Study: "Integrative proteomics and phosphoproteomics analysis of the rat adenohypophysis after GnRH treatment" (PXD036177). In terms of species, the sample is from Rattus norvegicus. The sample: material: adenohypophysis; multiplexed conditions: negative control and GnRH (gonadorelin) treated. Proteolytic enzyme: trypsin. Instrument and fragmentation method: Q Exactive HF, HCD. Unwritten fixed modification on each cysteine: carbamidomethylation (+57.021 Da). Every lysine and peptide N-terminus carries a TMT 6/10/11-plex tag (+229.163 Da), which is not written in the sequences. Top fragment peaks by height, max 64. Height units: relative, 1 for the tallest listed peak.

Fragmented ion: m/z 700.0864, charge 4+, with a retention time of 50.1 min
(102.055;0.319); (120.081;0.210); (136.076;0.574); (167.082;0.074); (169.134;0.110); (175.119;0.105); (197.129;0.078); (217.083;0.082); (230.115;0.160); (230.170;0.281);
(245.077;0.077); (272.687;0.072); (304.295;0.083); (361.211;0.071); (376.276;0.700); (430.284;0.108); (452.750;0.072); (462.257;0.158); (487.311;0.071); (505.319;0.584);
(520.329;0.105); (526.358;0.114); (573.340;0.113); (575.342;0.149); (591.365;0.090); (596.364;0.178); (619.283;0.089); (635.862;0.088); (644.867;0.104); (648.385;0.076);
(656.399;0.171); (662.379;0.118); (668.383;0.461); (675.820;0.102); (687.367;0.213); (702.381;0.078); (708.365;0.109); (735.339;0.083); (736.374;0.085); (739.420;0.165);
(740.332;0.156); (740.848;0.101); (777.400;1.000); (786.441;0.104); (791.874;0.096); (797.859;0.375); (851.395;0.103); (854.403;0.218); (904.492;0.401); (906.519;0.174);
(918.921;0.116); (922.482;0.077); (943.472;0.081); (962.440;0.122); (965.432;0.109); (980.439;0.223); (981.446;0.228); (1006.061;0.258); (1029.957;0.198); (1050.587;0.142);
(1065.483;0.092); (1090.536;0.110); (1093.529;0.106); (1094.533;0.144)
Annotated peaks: none
Matches: not identified
Observed mass: 2796.316 Da